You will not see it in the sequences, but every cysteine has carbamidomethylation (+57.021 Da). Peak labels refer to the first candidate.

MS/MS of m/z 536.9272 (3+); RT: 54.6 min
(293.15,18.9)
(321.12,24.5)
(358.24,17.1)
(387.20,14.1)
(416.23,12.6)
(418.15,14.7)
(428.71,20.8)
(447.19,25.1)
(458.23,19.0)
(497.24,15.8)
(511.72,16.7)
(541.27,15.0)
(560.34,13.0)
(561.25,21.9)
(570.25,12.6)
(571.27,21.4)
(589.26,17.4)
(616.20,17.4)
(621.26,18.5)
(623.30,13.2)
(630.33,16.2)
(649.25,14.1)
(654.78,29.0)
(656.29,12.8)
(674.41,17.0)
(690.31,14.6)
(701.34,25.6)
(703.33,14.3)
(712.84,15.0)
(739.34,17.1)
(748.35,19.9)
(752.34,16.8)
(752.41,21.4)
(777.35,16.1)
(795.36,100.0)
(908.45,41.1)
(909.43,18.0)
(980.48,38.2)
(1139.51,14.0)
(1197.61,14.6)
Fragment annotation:
* 458.23 = y4
* 795.36 = y7 +SSY
* 908.45 = y8 +L
* 1139.51 = y10 +CA
* 570.25 = y10^2+
* 712.84 = y12^2+ +VW
* 748.35 = y13^2+ +A
* 701.34 = b6
* 690.31 = y6-H2O
* 777.35 = y7-H2O
* 561.25 = y10-H2O^2+
* 654.78 = y11-NH3^2+
* 739.34 = y13-H2O^2+
* 418.15 = internal WCA
Candidate: LAVWCALSSYSSHK
Estimated confidence: 0.90
Monoisotopic mass: 1607.7766 Da; Precursor mass error: -10.5 ppm; Share of listed intensity explained: 44%; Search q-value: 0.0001; Protein: Mediator of RNA polymerase II transcription subunit 24 (MED24, O75448); Location: 812-825; Taxon: Homo sapiens; Precursor neutral mass: 1607.760 Da; Stretches of unproven order: V3-W4, C5-A6, S8-Y10, S11-K14

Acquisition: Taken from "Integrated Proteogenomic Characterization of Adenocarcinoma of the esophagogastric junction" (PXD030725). Taxonomy: Homo sapiens. Sample details: material: esophagogastric junction tissue. Digestion of the proteins employed trypsin. For these measurements the instrument was autoflex.